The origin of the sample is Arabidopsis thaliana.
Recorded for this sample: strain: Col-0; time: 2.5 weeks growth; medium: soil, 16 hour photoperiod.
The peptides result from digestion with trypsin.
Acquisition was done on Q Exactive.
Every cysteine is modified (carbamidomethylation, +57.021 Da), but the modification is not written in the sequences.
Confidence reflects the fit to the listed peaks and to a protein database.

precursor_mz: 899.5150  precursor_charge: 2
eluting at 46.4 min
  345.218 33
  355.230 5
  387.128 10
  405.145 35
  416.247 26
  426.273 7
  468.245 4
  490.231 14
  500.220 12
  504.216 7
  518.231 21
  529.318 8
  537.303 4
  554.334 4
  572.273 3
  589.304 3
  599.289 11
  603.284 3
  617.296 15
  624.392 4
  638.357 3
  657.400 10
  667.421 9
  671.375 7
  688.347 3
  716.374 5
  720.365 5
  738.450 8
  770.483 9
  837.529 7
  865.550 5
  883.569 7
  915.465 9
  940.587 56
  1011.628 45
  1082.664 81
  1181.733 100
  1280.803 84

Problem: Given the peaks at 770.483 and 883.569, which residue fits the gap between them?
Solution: The step is 113.086; leucine or isoleucine (L/I) has residue mass 113.084 and matches it.

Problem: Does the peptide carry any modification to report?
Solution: None to report.

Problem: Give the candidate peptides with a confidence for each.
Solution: SAMDIVVAAGLLQLAPTK 99%

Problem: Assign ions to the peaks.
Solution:
345.218 → y3
405.145 → b4
416.247 → y4
426.273 → int(LQLA)
500.220 → b5-H2O
518.231 → b5
589.304 → a6
599.289 → b6-H2O
617.296 → b6
657.400 → y6
716.374 → b7
770.483 → y7
865.550 → y8-H2O
883.569 → y8
915.465 → b10
940.587 → y9
1011.628 → y10
1082.664 → y11
1181.733 → y12
1280.803 → y13